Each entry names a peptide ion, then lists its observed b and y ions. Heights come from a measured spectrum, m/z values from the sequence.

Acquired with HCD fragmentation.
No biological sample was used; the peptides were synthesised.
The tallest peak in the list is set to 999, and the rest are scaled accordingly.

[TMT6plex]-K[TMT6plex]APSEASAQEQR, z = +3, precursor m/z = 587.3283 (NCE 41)
(175.119,999) "y1"
(294.218,460) "b1^2+"
(303.178,779) "y2"
(329.736,410) "b2^2+"
(421.779,90) "b4^2+"
(486.300,849) "b5^2+"
(521.818,629) "b6^2+"
(565.335,809) "b7^2+"
(587.428,150) "b1"
(600.853,559) "b8^2+"
(631.316,100) "y5"
(658.465,60) "b2"
(664.882,519) "b9^2+"
(718.348,230) "y6"
(729.404,270) "b10^2+"
(789.385,400) "y7"
(793.433,70) "b11^2+"
(918.428,90) "y8"
(1005.460,260) "y9"
(1102.512,529) "y10"
(1173.549,420) "y11"

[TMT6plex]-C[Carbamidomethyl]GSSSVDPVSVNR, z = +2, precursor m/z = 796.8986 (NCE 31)
(175.119,60) "y1"
(289.162,10) "y2"
(390.201,60) "b1"
(447.222,20) "b2"
(475.262,20) "y4"
(534.254,30) "b3"
(621.286,30) "b4"
(671.383,999) "y6"
(708.318,30) "b5"
(786.410,20) "y7"
(807.387,50) "b6"
(922.414,809) "b7"
(972.511,10) "y9"
(1059.543,10) "y10"
(1118.535,30) "b9"
(1146.575,10) "y11"
(1203.596,50) "y12"
(1205.567,10) "b10"
(1418.678,30) "b12"

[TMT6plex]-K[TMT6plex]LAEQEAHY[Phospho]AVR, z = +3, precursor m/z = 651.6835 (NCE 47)
(175.119,999) "y1"
(274.187,110) "y2"
(294.218,320) "b1^2+"
(345.224,150) "y3"
(350.760,260) "b2^2+"
(363.160,90) "y5^2+"
(386.278,290) "b3^2+"
(450.800,400) "b4^2+"
(514.829,420) "b5^2+"
(579.350,819) "b6^2+"
(587.428,190) "b1"
(588.254,280) "y4"
(614.869,649) "b7^2+"
(683.398,60) "b8^2+"
(700.512,50) "b2"
(725.313,170) "y5"
(771.549,60) "b3"
(796.350,210) "y6"
(900.592,60) "b4"
(1157.693,110) "b6"

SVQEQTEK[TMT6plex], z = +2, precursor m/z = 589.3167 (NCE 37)
(187.108,250) "b2"
(315.166,150) "b3"
(376.276,709) "y1"
(444.209,80) "b4"
(505.318,589) "y2"
(606.366,999) "y3"
(734.425,529) "y4"
(863.467,589) "y5"
(991.526,140) "y6"

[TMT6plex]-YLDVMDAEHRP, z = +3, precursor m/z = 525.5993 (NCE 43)
(116.071,30) "y1"
(205.119,30) "y3^2+"
(272.172,70) "y2"
(362.672,10) "y6^2+"
(393.234,220) "b1"
(409.231,200) "y3"
(506.318,160) "b2"
(538.273,50) "y4"
(609.310,120) "y5"
(621.345,999) "b3"
(720.413,150) "b4"
(724.337,110) "y6"
(851.453,10) "b5"
(855.378,30) "y7"
(966.480,20) "b6"

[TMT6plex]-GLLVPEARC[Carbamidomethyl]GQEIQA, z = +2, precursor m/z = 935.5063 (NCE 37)
(218.114,50) "y2"
(287.192,290) "b1"
(331.198,10) "y3"
(400.276,639) "b2"
(513.360,999) "b3"
(533.335,60) "b8^2+"
(612.428,819) "b4"
(641.861,10) "b10^2+"
(705.890,40) "b11^2+"
(770.411,260) "b12^2+"
(826.953,80) "b13^2+"
(838.524,90) "b6"
(890.982,100) "b14^2+"
(909.561,30) "b7"
(961.452,40) "y8"
(1032.489,240) "y9"
(1161.532,20) "y10"
(1258.584,500) "y11"
(1357.653,110) "y12"
(1470.737,60) "y13"
(1539.815,10) "b12"
(1583.821,10) "y14"

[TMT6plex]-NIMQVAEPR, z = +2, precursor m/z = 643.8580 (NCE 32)
(175.119,110) "y1"
(272.172,999) "y2"
(344.213,150) "b1"
(457.297,130) "b2"
(472.251,30) "y4"
(571.320,30) "y5"
(588.338,120) "b3"
(699.378,50) "y6"
(716.396,240) "b4"
(815.465,180) "b5"
(830.419,120) "y7"
(886.502,210) "b6"
(943.503,80) "y8"
(1015.544,529) "b7"
(1112.597,20) "b8"

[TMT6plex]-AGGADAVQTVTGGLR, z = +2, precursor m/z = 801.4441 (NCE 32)
(175.119,330) "y1"
(288.203,20) "y2"
(301.207,390) "b1"
(345.224,30) "y3"
(358.229,130) "b2"
(402.246,90) "y4"
(415.250,110) "b3"
(503.294,130) "y5"
(601.314,999) "b5"
(672.351,260) "b6"
(703.410,100) "y7"
(771.420,380) "b7"
(831.468,180) "y8"
(899.478,200) "b8"
(930.537,100) "y9"
(1000.526,130) "b9"
(1001.574,799) "y10"
(1099.594,130) "b10"
(1116.601,120) "y11"
(1187.638,50) "y12"
(1200.642,70) "b11"
(1244.659,90) "y13"
(1257.664,30) "b12"
(1301.681,330) "y14"
(1314.685,70) "b13"
(1427.769,100) "b14"

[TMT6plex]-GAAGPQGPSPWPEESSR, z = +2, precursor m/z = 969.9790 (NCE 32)
(175.119,360) "y1"
(262.151,120) "y2"
(287.192,509) "b1"
(349.183,410) "y3"
(358.229,999) "b2"
(429.266,859) "b3"
(478.226,450) "y4"
(486.287,979) "b4"
(583.340,70) "b5"
(607.268,70) "y5"
(704.321,919) "y6"
(711.399,779) "b6"
(727.339,20) "y13^2+"
(768.420,589) "b7"
(865.473,30) "b8"
(890.400,110) "y7"
(952.505,519) "b9"
(987.453,559) "y8"
(1049.558,30) "b10"
(1074.485,110) "y9"
(1171.538,440) "y10"
(1228.559,689) "y11"
(1235.637,230) "b11"
(1356.618,80) "y12"
(1453.671,380) "y13"
(1461.732,40) "b13"
(1510.692,420) "y14"
(1581.729,260) "y15"
(1590.775,20) "b14"
(1652.766,90) "y16"
(1764.839,150) "b16"

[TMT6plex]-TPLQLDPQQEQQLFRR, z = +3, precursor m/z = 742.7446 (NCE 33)
(175.119,50) "y1"
(331.220,110) "y2"
(424.248,20) "y6^2+"
(541.355,30) "b3"
(665.355,999) "y10^2+"
(669.413,40) "b4"
(782.497,20) "b5"
(897.524,250) "b6"
(948.507,50) "y15^2+"
(1026.557,10) "b15^2+"